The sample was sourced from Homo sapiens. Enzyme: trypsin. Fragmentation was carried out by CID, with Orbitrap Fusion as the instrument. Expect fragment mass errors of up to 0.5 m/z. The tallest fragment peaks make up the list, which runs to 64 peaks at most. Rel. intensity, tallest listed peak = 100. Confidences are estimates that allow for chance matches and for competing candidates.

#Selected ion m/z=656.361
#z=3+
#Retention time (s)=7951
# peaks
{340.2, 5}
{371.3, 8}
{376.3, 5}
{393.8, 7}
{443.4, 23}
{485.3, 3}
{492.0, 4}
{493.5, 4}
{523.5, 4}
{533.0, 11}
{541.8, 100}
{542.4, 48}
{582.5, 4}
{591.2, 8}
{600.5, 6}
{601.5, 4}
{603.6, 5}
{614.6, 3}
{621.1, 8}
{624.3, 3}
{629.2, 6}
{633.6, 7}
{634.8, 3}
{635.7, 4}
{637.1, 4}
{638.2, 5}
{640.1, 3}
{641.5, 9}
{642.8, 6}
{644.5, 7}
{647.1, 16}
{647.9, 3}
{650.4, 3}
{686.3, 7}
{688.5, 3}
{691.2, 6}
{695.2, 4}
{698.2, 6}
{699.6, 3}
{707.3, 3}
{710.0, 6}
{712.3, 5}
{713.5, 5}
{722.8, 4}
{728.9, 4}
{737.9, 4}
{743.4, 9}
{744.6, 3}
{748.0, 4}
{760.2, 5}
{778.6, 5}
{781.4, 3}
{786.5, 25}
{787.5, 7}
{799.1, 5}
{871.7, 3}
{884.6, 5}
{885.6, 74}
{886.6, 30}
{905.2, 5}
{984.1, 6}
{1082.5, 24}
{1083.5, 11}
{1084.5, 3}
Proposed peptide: (+229.16)-LGSLWVPGGQGGSGNPVR
Confidence: confident, 99%
Modified residues: a TMT 6/10/11-plex tag on the N-terminus
Cleavages seen: 9 of 17
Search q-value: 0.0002
Protein: Antigen peptide transporter 1 (TAP1, Q03518)
Protein positions: 157-174
Organism: Homo sapiens
Neutral mass: 1966.061 Da
Residues the ladder does not order: L1-L4, G8-Q10, G12-S13, P16-R18
Peak identities: y3 = 371.3 | b6^2 = 443.4 | y4 = 485.3 | y11^2 = 493.5 | y12-H2O^2 = 533.0 | y12^2 = 541.8 | y5 = 542.4 | y13^2 = 591.2 | b4 = 600.5 | b11^2 = 641.5 | y7 = 686.3 | y8 = 743.4 | y8+i = 744.6 | b5 = 786.5 | b5+i = 787.5 | b6 = 885.6 | b6+i = 886.6 | y12 = 1082.5 | y12+i = 1083.5